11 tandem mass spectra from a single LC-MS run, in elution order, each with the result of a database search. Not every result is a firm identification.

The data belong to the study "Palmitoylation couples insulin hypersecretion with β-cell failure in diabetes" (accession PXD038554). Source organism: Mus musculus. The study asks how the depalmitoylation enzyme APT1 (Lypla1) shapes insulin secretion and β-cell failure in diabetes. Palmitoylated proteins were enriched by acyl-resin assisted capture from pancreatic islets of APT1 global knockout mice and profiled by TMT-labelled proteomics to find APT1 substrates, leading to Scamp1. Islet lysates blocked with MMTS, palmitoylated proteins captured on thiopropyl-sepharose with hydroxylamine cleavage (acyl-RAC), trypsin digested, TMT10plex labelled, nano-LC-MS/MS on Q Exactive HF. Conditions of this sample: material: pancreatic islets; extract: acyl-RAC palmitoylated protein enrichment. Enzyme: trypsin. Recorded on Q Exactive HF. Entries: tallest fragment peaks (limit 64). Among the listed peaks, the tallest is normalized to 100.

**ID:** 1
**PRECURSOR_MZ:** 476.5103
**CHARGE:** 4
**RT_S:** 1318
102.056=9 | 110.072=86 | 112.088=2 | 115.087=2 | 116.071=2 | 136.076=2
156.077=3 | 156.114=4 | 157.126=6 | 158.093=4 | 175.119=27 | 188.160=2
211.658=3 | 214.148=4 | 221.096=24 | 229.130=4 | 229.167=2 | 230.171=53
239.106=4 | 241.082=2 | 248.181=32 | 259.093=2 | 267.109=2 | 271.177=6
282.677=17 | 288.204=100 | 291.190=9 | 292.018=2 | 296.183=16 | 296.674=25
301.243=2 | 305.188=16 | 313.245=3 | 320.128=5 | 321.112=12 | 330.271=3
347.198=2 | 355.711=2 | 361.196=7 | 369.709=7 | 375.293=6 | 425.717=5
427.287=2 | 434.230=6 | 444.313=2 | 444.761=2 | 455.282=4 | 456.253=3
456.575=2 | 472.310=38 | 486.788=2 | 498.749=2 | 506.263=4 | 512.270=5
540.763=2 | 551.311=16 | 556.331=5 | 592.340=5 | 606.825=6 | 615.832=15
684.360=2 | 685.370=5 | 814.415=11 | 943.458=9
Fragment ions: imm(E) = 102.056, imm(H) = 110.072, imm(R-NH3) = 112.088, y1-NH3 = 158.093, y1 = 175.119, cleaved tag = 230.171, int(EE-H2O) = 241.082, int(EE) = 259.093, int(HE) = 267.109, y2-NH3 = 271.177, y2 = 288.204, b3-H2O(2+) = 296.183, b3-NH3(2+) = 296.674, b3(2+) = 305.188, a1 = 330.271, b4-NH3(2+) = 361.196, b4(2+) = 369.709, b5-NH3(2+) = 425.717, b5(2+) = 434.230, a2 = 444.313, b2-NH3 = 455.282, b2 = 472.310, b6(2+) = 498.749, b3-NH3 = 592.340
Top hit: K(tmt)NHEEEM(ox)K(tmt)DLR (favoured, 75%) / (tmt)-KNHEEEM(ox)K(tmt)DLR (outside chance, 15%)
Too few site-determining ions to place the modification firmly.
Source protein: Keratin, type I cytoskeletal 10 (KRT10, P13645)

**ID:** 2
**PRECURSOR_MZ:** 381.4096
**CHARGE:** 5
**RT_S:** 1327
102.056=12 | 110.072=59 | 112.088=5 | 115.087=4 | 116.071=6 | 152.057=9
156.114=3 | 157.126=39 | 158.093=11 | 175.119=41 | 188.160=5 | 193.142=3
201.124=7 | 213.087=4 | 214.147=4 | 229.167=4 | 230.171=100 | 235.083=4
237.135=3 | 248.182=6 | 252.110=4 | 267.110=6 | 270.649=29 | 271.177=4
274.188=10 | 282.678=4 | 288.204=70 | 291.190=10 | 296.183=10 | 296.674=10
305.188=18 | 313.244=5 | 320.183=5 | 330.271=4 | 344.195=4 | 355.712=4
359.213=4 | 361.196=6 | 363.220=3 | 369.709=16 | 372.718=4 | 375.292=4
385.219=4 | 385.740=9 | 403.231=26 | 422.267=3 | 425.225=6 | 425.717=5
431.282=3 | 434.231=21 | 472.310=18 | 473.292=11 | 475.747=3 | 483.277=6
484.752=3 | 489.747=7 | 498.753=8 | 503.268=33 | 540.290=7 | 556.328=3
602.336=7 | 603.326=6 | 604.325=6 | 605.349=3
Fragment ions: imm(E) = 102.056, imm(H) = 110.072, imm(R-NH3) = 112.088, y1-NH3 = 158.093, y1 = 175.119, cleaved tag = 230.171, int(NH) = 252.110, int(HE) = 267.110, y2-NH3 = 271.177, y2 = 288.204, b3-H2O(2+) = 296.183, b3-NH3(2+) = 296.674, b3(2+) = 305.188, a1 = 330.271, b4-NH3(2+) = 361.196, b4(2+) = 369.709, y3-H2O = 385.219, y3 = 403.231, b5-H2O(2+) = 425.225, b5-NH3(2+) = 425.717, b5(2+) = 434.231, b2 = 472.310, int(K(tmt)D) = 473.292, b6-H2O(2+) = 489.747, b6(2+) = 498.753
Top hit: K(tmt)NHEEEM(ox)K(tmt)DLR (uncertain, 55%) / (tmt)-KNHEEEM(ox)K(tmt)DLR (uncertain, 40%)
Too few site-determining ions to place the modification firmly.
Source protein: Keratin, type I cytoskeletal 10 (KRT10, P13645)

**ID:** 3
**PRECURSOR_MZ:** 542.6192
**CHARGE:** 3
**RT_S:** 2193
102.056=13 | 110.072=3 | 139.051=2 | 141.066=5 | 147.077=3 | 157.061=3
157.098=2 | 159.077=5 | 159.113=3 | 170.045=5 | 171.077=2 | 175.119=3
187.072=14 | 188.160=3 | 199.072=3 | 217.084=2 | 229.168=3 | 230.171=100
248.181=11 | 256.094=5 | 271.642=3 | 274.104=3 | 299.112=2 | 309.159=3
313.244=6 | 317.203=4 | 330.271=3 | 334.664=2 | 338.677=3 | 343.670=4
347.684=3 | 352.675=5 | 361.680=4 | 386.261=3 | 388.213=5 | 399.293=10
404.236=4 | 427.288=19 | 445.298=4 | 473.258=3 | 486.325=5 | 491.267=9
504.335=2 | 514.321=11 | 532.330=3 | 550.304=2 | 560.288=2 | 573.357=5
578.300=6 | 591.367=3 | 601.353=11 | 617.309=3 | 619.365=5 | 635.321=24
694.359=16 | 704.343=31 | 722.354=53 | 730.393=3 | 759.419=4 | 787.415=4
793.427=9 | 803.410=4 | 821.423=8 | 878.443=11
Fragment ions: no assignments
Top hit: not identified

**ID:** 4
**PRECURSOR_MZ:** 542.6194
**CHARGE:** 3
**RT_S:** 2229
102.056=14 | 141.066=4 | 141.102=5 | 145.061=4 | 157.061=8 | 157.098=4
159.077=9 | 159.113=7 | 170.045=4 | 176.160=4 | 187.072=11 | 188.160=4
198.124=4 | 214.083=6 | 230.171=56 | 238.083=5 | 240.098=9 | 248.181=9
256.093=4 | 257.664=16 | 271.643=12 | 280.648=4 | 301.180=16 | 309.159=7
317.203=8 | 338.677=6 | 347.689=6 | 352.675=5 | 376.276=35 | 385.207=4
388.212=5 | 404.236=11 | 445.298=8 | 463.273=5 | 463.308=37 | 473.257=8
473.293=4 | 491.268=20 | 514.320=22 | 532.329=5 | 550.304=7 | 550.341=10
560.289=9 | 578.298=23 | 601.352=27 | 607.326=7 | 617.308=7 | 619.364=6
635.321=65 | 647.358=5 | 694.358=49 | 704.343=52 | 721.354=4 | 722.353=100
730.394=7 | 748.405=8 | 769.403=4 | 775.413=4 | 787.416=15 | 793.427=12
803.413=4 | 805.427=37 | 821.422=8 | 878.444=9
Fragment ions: no assignments
Top hit: no reliable match

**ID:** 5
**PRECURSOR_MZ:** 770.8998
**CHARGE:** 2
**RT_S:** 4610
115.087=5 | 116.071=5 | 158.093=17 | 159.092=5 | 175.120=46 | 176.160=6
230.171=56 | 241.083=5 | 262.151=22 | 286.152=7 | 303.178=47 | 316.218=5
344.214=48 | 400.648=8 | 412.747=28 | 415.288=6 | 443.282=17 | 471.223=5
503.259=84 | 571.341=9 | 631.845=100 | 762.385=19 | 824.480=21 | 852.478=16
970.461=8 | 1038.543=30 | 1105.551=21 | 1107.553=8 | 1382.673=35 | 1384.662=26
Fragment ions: y1-NH3 = 158.093, y1 = 175.120, cleaved tag = 230.171, y2-NH3 = 286.152, y2 = 303.178, a1 = 316.218, b1 = 344.214, a2 = 415.288, b2 = 443.282, y4 = 503.259, b3 = 571.341, p-NH3(2+) = 762.385, a6 = 824.480, b6 = 852.478, y9 = 970.461, b8 = 1038.543
Top hit: (tmt)-NVQD(-h2o)AIADAEQR (probable, 85%)
Chemical formula: C61[13C]4H106N19[15N]O23
Monoisotopic mass: 1539.7844 Da
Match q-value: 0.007
Source protein: Keratin, type II cytoskeletal 2 epidermal (KRT2, P35908)

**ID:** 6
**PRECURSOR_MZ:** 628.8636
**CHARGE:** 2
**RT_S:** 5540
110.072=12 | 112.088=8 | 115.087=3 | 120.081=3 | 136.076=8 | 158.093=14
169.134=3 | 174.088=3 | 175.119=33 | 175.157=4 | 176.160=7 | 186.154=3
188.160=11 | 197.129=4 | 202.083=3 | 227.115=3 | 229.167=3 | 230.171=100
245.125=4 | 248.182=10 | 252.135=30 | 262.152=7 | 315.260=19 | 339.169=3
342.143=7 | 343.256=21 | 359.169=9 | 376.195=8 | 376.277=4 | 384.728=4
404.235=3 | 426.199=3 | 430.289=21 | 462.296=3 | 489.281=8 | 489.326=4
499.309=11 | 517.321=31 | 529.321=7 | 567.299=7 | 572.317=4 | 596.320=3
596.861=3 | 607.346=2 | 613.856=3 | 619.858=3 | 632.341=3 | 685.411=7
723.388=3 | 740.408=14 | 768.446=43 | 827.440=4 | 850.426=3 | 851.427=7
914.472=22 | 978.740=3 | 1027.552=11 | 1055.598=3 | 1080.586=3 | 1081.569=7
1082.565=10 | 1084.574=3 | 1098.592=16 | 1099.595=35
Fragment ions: imm(R-NH3) = 112.088, y1-NH3 = 158.093, int(T(-h2o)L-CO) = 169.134, int(NS-CO) = 174.088, y1 = 175.119, int(T(-h2o)L) = 197.129, int(NS) = 202.083, cleaved tag = 230.171, y2-NH3 = 245.125, int(PAT(-h2o)) = 252.135, y2 = 262.152, a1 = 315.260, int(SPAT(-h2o)) = 339.169, b1 = 343.256, y3-NH3 = 359.169, y3 = 376.195, b2 = 430.289, y4 = 489.281, a3 = 489.326, b3-H2O = 499.309, b3 = 517.321, y5 = 572.317, p-H2O(2+) = 619.858, b5 = 685.411, y7-NH3 = 723.388, y7 = 740.408, b6 = 768.446, y8 = 827.440, y9 = 914.472
Top hit: (tmt)-LSSPAT(-h2o)LNSR (probable, 90%)
Chemical formula: C51[13C]4H94N15[15N]O17
Monoisotopic mass: 1255.7087 Da
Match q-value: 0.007
Source protein: Trypsin (P00761)

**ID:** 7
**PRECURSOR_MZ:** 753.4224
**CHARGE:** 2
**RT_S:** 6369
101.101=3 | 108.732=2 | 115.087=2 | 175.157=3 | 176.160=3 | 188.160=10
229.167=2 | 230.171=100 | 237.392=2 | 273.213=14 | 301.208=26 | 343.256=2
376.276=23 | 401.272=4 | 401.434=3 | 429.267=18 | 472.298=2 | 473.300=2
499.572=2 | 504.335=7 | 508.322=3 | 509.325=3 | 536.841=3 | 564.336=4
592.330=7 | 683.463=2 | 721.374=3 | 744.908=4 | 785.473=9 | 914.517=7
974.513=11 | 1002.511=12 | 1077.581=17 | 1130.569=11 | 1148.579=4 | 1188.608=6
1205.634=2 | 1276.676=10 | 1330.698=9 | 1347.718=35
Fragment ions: cleaved tag = 230.171, a1 = 273.213, b1 = 301.208, y1 = 376.276, a2 = 401.272, b2 = 429.267, y2 = 504.335, a3 = 564.336, b3 = 592.330, b4 = 721.374, p-NH3(2+) = 744.908, y5 = 785.473, y6 = 914.517, a7 = 974.513, b7 = 1002.511, y7 = 1077.581, b8 = 1130.569, y8-NH3 = 1188.608, y8 = 1205.634
Top hit: (tmt)-AQYED(-h2o)IAQK(tmt) (probable, 85%)
Chemical formula: C62[13C]8H110N14[15N]2O20
Monoisotopic mass: 1504.8291 Da
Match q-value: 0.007

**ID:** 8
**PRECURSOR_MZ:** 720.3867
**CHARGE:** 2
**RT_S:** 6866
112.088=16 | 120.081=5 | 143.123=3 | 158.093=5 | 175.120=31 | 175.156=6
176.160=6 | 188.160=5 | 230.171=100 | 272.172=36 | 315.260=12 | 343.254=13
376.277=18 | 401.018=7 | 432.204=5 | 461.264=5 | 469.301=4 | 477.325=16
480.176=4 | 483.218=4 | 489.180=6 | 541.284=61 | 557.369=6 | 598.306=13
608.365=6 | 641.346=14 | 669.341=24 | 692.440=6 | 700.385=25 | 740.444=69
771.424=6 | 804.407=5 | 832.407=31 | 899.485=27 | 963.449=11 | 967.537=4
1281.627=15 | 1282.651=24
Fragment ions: cleaved tag = 230.171, y1 = 376.277, y2 = 477.325, b3 = 541.284, b4 = 598.306, y3 = 608.365, a5 = 641.346, b5 = 669.341, y4 = 771.424, a6 = 804.407, b6 = 832.407, y6 = 899.485, b7 = 963.449
Top hit: (tmt)-D(-h2o)VDGAYMTK(tmt) (uncertain, 45%) / (tmt)-DVD(-h2o)GAYMTK(tmt) (uncertain, 45%)
Too few site-determining ions to place the modification firmly.
Source protein: Keratin, type II cytoskeletal 1 (KRT1, P04264)

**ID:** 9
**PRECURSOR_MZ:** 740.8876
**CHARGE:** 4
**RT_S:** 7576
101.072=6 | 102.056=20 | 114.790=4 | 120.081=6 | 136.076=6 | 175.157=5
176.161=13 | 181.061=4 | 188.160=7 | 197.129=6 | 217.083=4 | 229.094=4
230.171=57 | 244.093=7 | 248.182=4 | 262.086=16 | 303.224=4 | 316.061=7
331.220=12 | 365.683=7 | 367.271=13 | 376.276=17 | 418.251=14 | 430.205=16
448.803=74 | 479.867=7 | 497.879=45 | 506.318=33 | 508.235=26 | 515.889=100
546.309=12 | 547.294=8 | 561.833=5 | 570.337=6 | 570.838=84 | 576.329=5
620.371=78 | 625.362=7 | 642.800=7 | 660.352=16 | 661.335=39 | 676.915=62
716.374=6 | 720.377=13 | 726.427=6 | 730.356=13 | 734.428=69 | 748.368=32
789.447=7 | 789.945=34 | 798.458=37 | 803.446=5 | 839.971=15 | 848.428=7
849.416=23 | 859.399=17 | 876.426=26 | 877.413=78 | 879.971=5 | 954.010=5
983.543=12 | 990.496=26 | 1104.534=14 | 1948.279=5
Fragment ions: imm(Q) = 101.072, imm(E) = 102.056, imm(Y) = 136.076, int(SE) = 217.083, int(NN) = 229.094, cleaved tag = 230.171, int(QN(deam)) = 244.093, int(NM(ox)) = 262.086, a1 = 303.224, b1 = 331.220, y2(2+) = 367.271, y1 = 376.276, b2 = 418.251, y3(2+) = 448.803, y4(2+) = 506.318, b3 = 546.309, y5-H2O(2+) = 561.833, y5(2+) = 570.838, y6(2+) = 620.371, b4 = 661.335, y7(2+) = 676.915, a5 = 720.377, b5-H2O = 730.356, y8(2+) = 734.428, b5 = 748.368, y9-H2O(2+) = 789.447, y9-NH3(2+) = 789.945, y9(2+) = 798.458, y17(3+) = 848.428, a6 = 849.416, b6-H2O = 859.399, b6 = 877.413, b7 = 990.496, b8 = 1104.534
Top hit: (tmt)-TSQN(deam)SELNNM(ox)QDLVEDYK(tmt)K(tmt) (favoured, 80%) / (tmt)-TSQ(deam)NSELNNM(ox)QDLVEDYK(tmt)K(tmt) (outside chance, 20%)
Too few site-determining ions to place the modification firmly.
Source protein: Keratin, type II cytoskeletal 2 epidermal (KRT2, P35908)

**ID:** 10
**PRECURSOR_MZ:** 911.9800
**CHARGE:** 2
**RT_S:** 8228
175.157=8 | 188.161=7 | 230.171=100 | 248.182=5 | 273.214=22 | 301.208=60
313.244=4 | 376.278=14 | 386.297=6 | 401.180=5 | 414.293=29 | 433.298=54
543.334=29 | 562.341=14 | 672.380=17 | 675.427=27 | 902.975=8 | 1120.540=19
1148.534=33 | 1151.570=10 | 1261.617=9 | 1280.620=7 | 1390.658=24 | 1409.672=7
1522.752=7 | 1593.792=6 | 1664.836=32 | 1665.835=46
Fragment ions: cleaved tag = 230.171, a1 = 273.214, b1 = 301.208, y1 = 376.278, a2 = 386.297, b2 = 414.293, y2 = 433.298, b3 = 543.334, y3 = 562.341, b4 = 672.380, y4 = 675.427, p-H2O(2+) = 902.975, a8 = 1120.540, b8 = 1148.534, y8 = 1151.570, b9 = 1261.617, y9 = 1280.620, b10 = 1390.658, y10 = 1409.672, y11 = 1522.752
Top hit: (tmt)-ALEESN(-nh3)YELEGK(tmt) (favoured, 70%)

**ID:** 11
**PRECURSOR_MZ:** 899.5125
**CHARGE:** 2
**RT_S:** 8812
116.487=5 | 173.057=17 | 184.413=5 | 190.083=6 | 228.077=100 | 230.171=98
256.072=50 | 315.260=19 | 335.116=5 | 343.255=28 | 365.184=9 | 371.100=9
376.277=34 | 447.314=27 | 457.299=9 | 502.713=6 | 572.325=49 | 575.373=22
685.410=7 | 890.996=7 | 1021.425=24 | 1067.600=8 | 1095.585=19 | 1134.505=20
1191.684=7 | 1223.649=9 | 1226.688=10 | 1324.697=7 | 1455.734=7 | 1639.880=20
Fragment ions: cleaved tag = 230.171, a1 = 315.260, b1 = 343.255, y1 = 376.277, y2 = 447.314, b2 = 457.299, b3 = 572.325, y3 = 575.373, b4 = 685.410, p-NH3(2+) = 890.996, a8 = 1067.600, b8 = 1095.585, b9 = 1223.649, y9 = 1226.688, y10-NH3 = 1324.697
Top hit: (tmt)-LNDLED(-h2o)ALQQAK(tmt) (uncertain, 60%) / (tmt)-LNDLE(-h2o)DALQQAK(tmt) (outside chance, 25%)
Too few site-determining ions to place the modification firmly.
Source protein: Keratin, type II cytoskeletal 1 (KRT1, P04264)